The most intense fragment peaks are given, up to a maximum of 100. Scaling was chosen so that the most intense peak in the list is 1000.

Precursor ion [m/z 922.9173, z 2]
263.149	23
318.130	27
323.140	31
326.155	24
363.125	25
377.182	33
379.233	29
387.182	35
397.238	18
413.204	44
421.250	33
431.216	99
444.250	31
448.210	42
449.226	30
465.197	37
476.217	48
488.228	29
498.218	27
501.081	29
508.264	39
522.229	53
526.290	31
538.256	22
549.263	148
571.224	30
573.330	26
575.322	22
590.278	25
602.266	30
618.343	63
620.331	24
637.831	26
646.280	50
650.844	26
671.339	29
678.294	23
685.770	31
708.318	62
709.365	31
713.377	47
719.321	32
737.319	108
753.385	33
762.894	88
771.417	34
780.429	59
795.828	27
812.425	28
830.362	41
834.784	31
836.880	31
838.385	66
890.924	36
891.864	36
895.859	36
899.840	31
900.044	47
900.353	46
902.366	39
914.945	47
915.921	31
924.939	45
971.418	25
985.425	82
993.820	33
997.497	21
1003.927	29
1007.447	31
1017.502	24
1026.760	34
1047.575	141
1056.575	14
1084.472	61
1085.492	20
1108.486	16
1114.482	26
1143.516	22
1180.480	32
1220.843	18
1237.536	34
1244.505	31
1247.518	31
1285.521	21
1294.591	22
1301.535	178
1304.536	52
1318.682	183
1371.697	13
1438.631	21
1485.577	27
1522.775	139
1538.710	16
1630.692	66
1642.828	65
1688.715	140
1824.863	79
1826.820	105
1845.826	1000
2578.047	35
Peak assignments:
m/z 377.182: y_3 +DSR
m/z 448.210: y_4 +A
m/z 549.263: y_5 +T
m/z 737.319: y_7 +GM
m/z 838.385: y_8 +T
m/z 985.425: y_9 +M[+15.9949]
m/z 1084.472: y_10 +V
m/z 1244.505: y_11 +C[+57.0215]
m/z 1301.535: y_12 +G
m/z 1630.692: y_15 +ESI
m/z 431.216: b_4
m/z 1007.447: b_9
m/z 1108.486: b_10 +T
m/z 719.321: y_7-H2O
m/z 1237.536: y_12-CH4SO
m/z 413.204: b_4-H2O
m/z 526.290: b_5-H2O
Matches:
1) ITESIGC[+57.0215]VM[+15.9949]TGMTADSR (prob. 99%)
Chemical formula: C72H125N21O29S3
Calculated mass: 1843.8114 Da
Precursor mass error: +4.7 ppm
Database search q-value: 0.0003
From protein: Proteasome subunit alpha type-6 (Psma6, Q9QUM9)
Location: 72-88
Protein's organism: Mus musculus

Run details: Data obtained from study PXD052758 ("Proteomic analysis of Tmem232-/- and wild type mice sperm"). The origin of the sample is Mus musculus. Conditions of this sample: material: sperm from caudal epididymis; time: 8 weeks old; multiplexed genotypes: Tmem232 knockout and wild type. Proteolysis: trypsin. These spectra were measured on timsTOF Pro. The peak lists were processed by MaxQuant, which moves fragments of known charge to their 1+ m/z.